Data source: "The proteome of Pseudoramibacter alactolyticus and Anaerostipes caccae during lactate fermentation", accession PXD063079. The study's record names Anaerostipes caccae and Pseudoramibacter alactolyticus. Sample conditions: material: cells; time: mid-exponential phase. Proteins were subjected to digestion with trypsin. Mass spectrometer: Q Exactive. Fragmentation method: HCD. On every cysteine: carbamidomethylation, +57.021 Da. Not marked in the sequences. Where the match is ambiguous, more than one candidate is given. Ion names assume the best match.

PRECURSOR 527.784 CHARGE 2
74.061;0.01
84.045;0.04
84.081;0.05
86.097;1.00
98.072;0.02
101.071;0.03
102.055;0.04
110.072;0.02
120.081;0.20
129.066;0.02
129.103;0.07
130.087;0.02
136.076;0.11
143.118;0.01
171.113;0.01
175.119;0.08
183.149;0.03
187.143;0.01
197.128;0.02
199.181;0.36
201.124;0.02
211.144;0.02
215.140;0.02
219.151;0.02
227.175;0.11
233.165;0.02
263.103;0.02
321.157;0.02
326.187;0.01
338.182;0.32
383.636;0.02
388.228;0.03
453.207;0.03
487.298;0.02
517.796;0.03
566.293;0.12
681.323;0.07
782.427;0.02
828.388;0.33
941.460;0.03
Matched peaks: [(175.119, "y1"), (338.182, "y2"), (453.207, "y3"), (566.293, "y4"), (681.323, "y5"), (828.388, "y6"), (941.460, "y7"), (227.175, "b2"), (321.157, "y2-NH3"), (199.181, "a2"), (263.103, "int. FD"), (86.097, "Imm-L/I"), (120.081, "Imm-F"), (136.076, "Imm-Y")]
Peptide candidates:
#1 IIFDIDYR, probability 99%
Share of listed intensity explained: 82% | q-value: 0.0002 | Protein match: 5-dehydro-2-deoxygluconokinase (iolC, B0MIN0) | Residues: 181-188 | Protein's organism: Anaerostipes caccae